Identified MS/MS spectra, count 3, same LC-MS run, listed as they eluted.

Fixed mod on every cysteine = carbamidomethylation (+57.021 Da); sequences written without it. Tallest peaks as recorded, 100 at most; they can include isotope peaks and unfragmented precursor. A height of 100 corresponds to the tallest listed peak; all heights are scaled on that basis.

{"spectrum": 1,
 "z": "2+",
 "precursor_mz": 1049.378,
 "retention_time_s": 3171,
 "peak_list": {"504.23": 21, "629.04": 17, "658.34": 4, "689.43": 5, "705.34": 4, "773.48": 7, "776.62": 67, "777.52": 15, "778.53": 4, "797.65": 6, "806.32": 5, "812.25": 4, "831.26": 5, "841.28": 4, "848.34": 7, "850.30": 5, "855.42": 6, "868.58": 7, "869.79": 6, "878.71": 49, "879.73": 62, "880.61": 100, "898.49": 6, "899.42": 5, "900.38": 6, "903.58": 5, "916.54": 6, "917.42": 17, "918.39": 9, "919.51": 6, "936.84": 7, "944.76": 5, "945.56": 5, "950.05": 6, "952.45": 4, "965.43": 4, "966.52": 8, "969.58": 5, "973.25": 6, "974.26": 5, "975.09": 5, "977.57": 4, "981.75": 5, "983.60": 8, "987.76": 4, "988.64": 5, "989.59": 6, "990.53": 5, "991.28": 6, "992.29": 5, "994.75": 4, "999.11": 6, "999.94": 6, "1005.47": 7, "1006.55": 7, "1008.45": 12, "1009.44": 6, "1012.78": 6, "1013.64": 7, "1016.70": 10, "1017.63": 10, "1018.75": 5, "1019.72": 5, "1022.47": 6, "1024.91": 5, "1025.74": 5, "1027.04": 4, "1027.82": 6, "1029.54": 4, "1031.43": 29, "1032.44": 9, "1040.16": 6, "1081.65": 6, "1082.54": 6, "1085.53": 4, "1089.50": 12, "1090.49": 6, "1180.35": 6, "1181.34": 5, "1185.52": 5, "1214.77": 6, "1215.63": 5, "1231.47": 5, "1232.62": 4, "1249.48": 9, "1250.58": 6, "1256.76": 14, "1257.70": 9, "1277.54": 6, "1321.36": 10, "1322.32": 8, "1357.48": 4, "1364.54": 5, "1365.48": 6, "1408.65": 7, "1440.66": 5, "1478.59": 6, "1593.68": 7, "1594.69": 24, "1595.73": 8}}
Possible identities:
1. VCDEDNDCGDGSDELM(+15.99)HL at M+1, 98%
Share of listed intensity explained: 19%
Order not fixed by the main ion series: V1-E4, G11-S12, E14-L18
Ions assigned: 504.23 = b4+, 658.34 = y5+, 705.34 = a6+, 773.48 = y6+, 831.26 = b7-NH3+, 848.34 = b7+, 917.42 = y8+, 918.39 = y8+ iso1, 991.28 = b8-NH3+, 992.29 = b8-NH3+ iso1, 1008.45 = b8+, 1009.44 = b8+ iso1, 1032.44 = y9+, 1089.50 = y10+, 1090.49 = y10+ iso1, 1180.35 = b10+, 1181.34 = b10+ iso1, 1231.47 = y11-H2O+, 1232.62 = y11-H2O+ iso1, 1249.48 = y11+, 1250.58 = y11+ iso1, 1364.54 = y12+, 1478.59 = y13+, 1593.68 = y14+

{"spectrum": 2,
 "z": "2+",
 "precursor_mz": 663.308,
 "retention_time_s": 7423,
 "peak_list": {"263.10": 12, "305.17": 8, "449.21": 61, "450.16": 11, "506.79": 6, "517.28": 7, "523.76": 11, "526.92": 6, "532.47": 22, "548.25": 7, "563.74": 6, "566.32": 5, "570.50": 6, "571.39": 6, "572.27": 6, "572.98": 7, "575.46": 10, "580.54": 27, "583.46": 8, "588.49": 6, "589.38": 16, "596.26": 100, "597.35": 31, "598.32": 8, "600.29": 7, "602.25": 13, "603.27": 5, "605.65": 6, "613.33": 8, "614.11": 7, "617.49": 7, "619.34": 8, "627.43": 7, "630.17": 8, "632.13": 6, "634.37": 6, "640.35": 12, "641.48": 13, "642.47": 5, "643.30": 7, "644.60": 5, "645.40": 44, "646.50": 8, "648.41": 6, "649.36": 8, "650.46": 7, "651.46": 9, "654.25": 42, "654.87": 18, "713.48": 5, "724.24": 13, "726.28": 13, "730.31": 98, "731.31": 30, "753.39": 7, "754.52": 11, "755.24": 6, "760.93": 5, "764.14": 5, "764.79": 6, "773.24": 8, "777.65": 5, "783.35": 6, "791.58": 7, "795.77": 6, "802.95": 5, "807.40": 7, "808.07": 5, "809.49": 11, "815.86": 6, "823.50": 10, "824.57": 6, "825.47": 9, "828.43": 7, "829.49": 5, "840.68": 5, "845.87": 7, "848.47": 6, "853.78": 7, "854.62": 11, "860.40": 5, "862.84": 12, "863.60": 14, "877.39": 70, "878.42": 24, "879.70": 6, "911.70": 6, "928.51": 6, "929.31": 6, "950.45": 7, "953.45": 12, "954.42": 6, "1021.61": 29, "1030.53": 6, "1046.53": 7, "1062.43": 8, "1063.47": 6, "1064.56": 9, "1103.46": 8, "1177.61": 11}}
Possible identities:
1. FLPDEQFPEGF, 99%
Share of listed intensity explained: 41%
Order not fixed by the main ion series: F1-E5, P8-E9, G10-F11
Ions assigned: 449.21 = y4+, 450.16 = y4+ iso1, 596.26 = y5+, 597.35 = y5+ iso1, 602.25 = b5+, 603.27 = b5+ iso1, 654.25 = precursor-H2O++, 724.24 = y6+, 730.31 = b6+, 731.31 = b6+ iso1, 860.40 = b7-NH3+, 877.39 = b7+, 878.42 = b7+ iso1, 950.45 = y8-H2O+, 1103.46 = b9+

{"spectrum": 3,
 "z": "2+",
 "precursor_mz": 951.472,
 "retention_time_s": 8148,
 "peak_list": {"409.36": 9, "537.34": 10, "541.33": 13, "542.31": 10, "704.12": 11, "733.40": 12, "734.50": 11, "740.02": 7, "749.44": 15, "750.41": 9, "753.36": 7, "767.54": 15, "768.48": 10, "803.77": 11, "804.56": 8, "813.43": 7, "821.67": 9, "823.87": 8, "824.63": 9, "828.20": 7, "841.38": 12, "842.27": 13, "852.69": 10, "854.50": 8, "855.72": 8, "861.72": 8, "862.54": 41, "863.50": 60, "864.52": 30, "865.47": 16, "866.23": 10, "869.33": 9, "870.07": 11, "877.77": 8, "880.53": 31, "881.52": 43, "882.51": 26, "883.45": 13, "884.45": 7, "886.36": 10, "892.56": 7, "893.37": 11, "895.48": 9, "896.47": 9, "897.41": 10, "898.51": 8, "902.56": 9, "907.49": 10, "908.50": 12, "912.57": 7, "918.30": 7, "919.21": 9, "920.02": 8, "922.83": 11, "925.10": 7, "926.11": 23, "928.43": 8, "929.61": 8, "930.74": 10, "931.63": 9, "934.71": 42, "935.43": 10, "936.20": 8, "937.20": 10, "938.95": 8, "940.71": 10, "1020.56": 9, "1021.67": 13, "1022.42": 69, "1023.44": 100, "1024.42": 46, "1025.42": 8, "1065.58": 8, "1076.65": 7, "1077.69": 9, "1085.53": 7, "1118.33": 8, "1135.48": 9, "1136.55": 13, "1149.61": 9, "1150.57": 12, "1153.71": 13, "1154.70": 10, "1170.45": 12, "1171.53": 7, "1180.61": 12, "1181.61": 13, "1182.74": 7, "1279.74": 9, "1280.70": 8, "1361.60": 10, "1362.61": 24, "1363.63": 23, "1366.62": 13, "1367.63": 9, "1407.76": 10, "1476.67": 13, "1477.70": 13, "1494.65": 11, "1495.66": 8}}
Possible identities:
1. VITINPELPVEEAAEDY, 90%
Share of listed intensity explained: 23%
Order not fixed by the main ion series: V1-N5, P6-E7, P9-V10, E11-Y17
Ions assigned: 409.36 = b4-H2O+, 541.33 = b5+, 749.44 = b7-H2O+, 767.54 = b7+, 768.48 = b7+ iso1, 862.54 = b8-H2O+, 863.50 = b8-NH3+, 864.52 = b8-NH3+ iso1, 880.53 = b8+, 1022.42 = y9+, 1076.65 = b10+, 1135.48 = y10+, 1361.60 = y12+

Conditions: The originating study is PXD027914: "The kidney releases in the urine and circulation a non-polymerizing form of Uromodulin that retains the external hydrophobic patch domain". Sample from Homo sapiens. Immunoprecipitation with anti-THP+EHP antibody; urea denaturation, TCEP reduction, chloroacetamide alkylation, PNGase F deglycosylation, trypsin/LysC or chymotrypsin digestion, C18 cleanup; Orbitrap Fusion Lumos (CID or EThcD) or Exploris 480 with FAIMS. Protease: chymotrypsin. Ion dissociation was performed by CID. Low-resolution MS/MS; allow 0.5 m/z on fragment masses.